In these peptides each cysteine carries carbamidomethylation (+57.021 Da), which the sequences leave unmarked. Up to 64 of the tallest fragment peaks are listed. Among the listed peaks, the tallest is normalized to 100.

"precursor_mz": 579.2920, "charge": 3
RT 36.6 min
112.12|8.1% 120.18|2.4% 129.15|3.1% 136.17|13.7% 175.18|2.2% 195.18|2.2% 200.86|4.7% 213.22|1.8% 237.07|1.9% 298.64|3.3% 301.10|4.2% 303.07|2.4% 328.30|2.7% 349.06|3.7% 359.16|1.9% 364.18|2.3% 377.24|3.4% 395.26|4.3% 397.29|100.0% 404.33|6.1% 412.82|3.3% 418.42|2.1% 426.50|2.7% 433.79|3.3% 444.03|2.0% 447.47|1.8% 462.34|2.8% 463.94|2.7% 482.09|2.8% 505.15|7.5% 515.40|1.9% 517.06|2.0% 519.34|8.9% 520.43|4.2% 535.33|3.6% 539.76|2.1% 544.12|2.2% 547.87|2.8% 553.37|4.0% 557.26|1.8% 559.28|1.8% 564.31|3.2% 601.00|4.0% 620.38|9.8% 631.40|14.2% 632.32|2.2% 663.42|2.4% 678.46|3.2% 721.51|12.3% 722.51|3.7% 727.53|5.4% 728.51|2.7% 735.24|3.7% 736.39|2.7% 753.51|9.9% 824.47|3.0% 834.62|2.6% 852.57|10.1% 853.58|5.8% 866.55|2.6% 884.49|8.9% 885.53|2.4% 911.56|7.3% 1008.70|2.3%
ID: HGTVSVDGVYTTGSTVR (prob. 0.99)
Formula: C73H118N22O27
Intensity explained: 30%
Order taken from the database: H1-G2, T3-V4, S5-G8, S14-V16
Annotated peaks:
m/z 136.17: Imm-Y
m/z 175.18: y(1)
m/z 195.18: b(2)
m/z 395.26: b(4)
m/z 462.34: y(4)
m/z 519.34: y(5)
m/z 520.43: y(5) isotope
m/z 553.37: a(6)
m/z 620.38: y(6)
m/z 678.46: b(7)-H2O
m/z 721.51: y(7)
m/z 722.51: y(7) isotope
m/z 753.51: b(8)
m/z 852.57: b(9)
m/z 853.58: b(9) isotope
m/z 884.49: y(8)
m/z 885.53: y(8) isotope

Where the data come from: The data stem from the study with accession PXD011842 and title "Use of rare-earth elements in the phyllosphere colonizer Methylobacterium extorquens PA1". Material from Methylorubrum extorquens PA1 was analysed. The protein sample was treated with trypsin for digestion. MS instrument: Orbitrap Fusion | fragmentation: HCD. MS2 resolution: low (0.5 m/z tolerance).